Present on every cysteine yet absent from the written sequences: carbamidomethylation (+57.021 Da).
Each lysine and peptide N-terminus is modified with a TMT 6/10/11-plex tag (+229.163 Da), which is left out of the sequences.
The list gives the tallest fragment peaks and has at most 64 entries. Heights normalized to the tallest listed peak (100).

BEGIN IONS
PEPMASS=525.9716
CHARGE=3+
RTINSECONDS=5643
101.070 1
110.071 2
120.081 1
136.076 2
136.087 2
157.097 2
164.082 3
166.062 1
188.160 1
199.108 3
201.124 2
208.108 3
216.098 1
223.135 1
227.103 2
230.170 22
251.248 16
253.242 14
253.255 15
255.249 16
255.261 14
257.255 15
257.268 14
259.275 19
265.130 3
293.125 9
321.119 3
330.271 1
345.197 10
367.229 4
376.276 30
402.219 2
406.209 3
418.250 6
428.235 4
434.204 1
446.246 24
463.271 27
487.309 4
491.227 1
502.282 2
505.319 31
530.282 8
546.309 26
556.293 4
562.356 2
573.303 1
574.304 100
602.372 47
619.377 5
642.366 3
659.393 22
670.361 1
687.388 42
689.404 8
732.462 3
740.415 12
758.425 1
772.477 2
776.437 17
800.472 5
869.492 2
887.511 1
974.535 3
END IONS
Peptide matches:
1. DTQLISSPEK [confident, 99%]
Modifications: only the fixed ones | Calculated mass: 1574.8921 Da | Matched intensity: 64% | Bonds covered: 9 of 9 | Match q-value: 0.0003 | Precursor neutral mass: 1574.893 Da | Order not shown by the fragments: none
Assigned peaks: 574.30 is b3+, 602.37 is y3+, 687.39 is b4+, 505.32 is y2+, 376.28 is y1+, 546.31 is a3+, 446.25 is b2+, 659.39 is a4+, 230.17 is whole tag, 776.44 is y5+, 345.20 is b1+, 689.40 is y4+, 418.25 is a2+, 800.47 is b5+, 487.31 is y2-H2O+, 428.24 is b2-H2O+, 556.29 is b3-H2O+, 974.54 is b7+, 199.11 is int. PE-CO, 869.49 is b6-H2O+, 772.48 is a5+, 227.10 is int. PE, 201.12 is int. IS, 758.43 is y5-H2O+, 887.51 is b6+, 101.07 is immonium Q, 670.36 is b4-NH3+

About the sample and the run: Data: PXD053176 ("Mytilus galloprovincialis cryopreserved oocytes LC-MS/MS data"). This sample is of Mytilus galloprovincialis origin. Conditions of this sample: material: oocytes; multiplexed conditions: seawater control, DMSO 1.5 M, ethylene glycol 1.5 M, each cryoprotectant with flash freezing or monitored slow freezing; fraction: 4. The digestion used trypsin. Instrument | LTQ Orbitrap Elite.